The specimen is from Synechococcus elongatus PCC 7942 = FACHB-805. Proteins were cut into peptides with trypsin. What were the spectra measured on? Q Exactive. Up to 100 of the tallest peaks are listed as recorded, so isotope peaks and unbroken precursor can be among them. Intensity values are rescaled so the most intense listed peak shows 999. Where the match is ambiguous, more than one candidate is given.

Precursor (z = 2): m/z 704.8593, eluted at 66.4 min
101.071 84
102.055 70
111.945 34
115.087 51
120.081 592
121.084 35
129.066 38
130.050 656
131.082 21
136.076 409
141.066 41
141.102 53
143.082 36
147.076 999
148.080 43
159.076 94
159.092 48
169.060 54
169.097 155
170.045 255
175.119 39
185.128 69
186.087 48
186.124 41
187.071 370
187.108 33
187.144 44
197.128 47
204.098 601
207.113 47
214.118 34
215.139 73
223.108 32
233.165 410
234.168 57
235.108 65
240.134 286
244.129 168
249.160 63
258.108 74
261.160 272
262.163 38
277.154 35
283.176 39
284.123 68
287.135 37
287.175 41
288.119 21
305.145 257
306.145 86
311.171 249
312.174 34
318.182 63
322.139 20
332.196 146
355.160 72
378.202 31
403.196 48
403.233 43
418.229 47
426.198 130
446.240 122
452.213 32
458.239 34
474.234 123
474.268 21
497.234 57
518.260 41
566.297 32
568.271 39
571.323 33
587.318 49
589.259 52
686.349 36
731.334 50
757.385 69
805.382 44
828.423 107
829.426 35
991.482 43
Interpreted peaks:
147.08  y1
204.10  y2
305.15  y3
418.23  y4
261.16  b2
332.20  b3
403.23  b4
518.26  b5
686.35  b7
757.39  b8
828.42  b9
991.48  b10
129.07  y1-H2O
130.05  y1-NH3
186.09  y2-H2O
187.07  y2-NH3
287.14  y3-H2O
288.12  y3-NH3
233.17  a2
115.09  int. AA-CO
131.08  int. TG-CO
141.07  int. TG-H2O
141.10  int. PA-CO
143.08  int. AA
159.08  int. TG
169.10  int. PA
185.13  int. LA
187.14  int. IT-CO
197.13  int. IT-H2O
207.11  int. AY-CO
214.12  int. AAA
215.14  int. IT
235.11  int. AY
240.13  int. PAA
249.16  int. YI-CO
258.11  int. AAD
277.15  int. YI
284.12  int. ADP
306.15  int. AAY
311.17  int. PAAA
355.16  int. AADP
378.20  int. YIT
474.23  int. PAAAY
587.32  int. PAAAYI
101.07  imm. Q
120.08  imm. F
136.08  imm. Y
121.08  imm. F M+1
148.08  y1 M+1
234.17  a2 M+1
262.16  b2 M+1
312.17  int. PAAA M+1
829.43  b9 M+1
Possible identities:
- FLAADPAAAYITGQ [very strong]
Modifications: none
Precursor error: +0.4 ppm
Bonds covered: 11 of 13
Protein: 3-oxoacyl-[acyl-carrier-protein] reductase (Synpcc7942_0684, Q31QF3)
Measured neutral mass: 1407.704 Da
Residues whose order the peaks leave open: F1-L2, P6-A7